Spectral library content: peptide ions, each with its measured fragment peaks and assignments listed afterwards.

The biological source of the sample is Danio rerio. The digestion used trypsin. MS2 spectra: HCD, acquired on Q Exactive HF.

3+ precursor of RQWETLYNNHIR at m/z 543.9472
110.072=246 = H immonium | 120.081=417 | 129.103=680 |
130.087=296 | 136.076=999 = Y immonium | 143.119=246 |
147.112=410 | 169.134=447 | 173.129=619 |
175.120=419 = y1 | 199.181=256 | 201.124=298 |
202.083=224 | 213.160=228 | 213.745=348 |
215.140=475 | 252.099=298 | 260.197=250 |
284.199=557 | 288.204=222 = y2 | 317.220=328 |
323.171=381 | 351.168=460 = b5²⁺ | 459.260=258 |
491.262=252 | 539.303=224 = y4 | 600.292=297 = b4 |
624.336=435 | 653.351=532 = y5 | 683.326=228 = b5-H2O |
701.336=597 = b5 | 737.416=481 | 786.417=222 |
799.385=262 = y6-NH3 | 814.419=471 = b6 | 815.437=230 |
816.410=588 = y6 | 836.489=271 | 886.470=219 |
982.508=270
Assignment confidence: very strong, 99%

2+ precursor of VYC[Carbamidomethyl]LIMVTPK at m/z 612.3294
110.072=154 | 120.081=279 | 129.102=176 = y1-H2O |
133.044=164 = C(cam) immonium | 136.076=508 = Y immonium | 144.081=515 |
147.113=136 = y1 | 171.092=218 | 175.119=191 |
182.061=78 | 183.149=91 | 185.165=91 |
201.124=127 | 212.897=315 | 217.134=125 |
219.114=90 | 235.145=354 = a2 | 244.165=194 = y2 |
261.156=78 | 263.139=136 = b2 | 301.188=97 |
312.179=191 | 322.188=999 | 345.214=118 = y3 |
423.171=99 = b3 | 575.324=97 = y5 | 624.275=112 |
688.406=141 = y6 | 737.358=147 | 787.259=169 |
801.498=164 = y7 | 836.419=81 | 885.260=85 |
902.291=706 | 907.466=117 | 910.483=82 |
961.528=252 = y8 | 962.519=123 | 980.464=124 |
1024.491=78
Assignment confidence: very strong, 99%

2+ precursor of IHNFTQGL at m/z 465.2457
110.072=332 = H immonium | 120.081=507 = F immonium | 129.102=434 |
130.087=164 | 132.103=384 = y1 | 136.076=361 |
143.118=297 | 147.114=334 | 157.134=104 |
159.091=122 | 171.150=127 | 175.120=360 |
183.114=84 | 187.631=81 | 189.124=281 = y2 |
199.146=76 | 199.181=523 | 201.124=70 |
203.067=71 | 212.760=705 | 227.176=256 |
247.141=76 | 251.151=228 = b2 | 329.130=68 |
365.195=221 = b3 | 380.695=206 | 427.176=99 |
489.279=83 | 498.238=78 | 518.259=158 |
531.239=70 | 542.440=73 | 612.331=71 |
613.312=82 = b5 | 631.342=218 | 702.381=999 |
745.448=79 | 798.385=75 = b7 | 815.458=185 |
817.412=117
Assignment confidence: strong, 95%